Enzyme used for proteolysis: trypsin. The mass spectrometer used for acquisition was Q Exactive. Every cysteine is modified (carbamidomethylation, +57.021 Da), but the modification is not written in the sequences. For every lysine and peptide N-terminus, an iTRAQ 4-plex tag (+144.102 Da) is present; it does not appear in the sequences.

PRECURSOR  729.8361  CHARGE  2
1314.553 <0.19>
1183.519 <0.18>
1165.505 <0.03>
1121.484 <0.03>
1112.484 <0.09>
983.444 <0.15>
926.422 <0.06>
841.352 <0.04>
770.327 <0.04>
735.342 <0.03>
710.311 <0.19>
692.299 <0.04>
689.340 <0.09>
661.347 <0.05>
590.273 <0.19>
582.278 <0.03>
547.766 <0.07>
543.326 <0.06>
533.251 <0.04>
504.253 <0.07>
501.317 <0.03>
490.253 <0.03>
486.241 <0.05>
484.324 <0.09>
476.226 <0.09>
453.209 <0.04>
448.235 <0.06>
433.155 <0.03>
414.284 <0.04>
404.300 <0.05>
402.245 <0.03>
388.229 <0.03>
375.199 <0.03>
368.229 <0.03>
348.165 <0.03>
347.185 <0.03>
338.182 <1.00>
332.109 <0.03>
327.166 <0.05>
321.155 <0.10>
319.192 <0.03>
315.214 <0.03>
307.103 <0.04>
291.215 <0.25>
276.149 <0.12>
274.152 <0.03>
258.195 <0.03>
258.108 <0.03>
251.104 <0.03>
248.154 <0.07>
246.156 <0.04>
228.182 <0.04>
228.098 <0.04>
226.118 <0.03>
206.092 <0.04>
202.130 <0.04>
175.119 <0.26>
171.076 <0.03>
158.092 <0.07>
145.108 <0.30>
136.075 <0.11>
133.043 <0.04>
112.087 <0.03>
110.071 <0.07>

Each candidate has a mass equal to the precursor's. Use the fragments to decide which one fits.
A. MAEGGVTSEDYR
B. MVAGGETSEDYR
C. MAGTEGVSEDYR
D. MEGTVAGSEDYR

The answer is A. The number of matched b and y ions is 15 for A, 8 for B, 8 for C and 6 for D.

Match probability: 0.99
Identified fragments: 112.087 [R-NH3 immonium] | 136.075 [Y immonium] | 145.108 [cleaved tag] | 158.092 [y1-NH3] | 175.119 [y1] | 248.154 [a1] | 258.108 [internal-AEG] | 276.149 [b1] | 319.192 [a2] | 321.155 [y2-NH3] | 332.109 [internal-SED] | 338.182 [y2] | 347.185 [b2] | 433.155 [internal-TSED] | 448.235 [a3] | 453.209 [y3] | 476.226 [b3] | 533.251 [b4] | 590.273 [b5] | 661.347 [a6] | 689.340 [b6] | 770.327 [y6] | 926.422 [y8] | 983.444 [y9] | 1112.484 [y10] | 1121.484 [b10] | 1165.505 [y11-H2O] | 1183.519 [y11]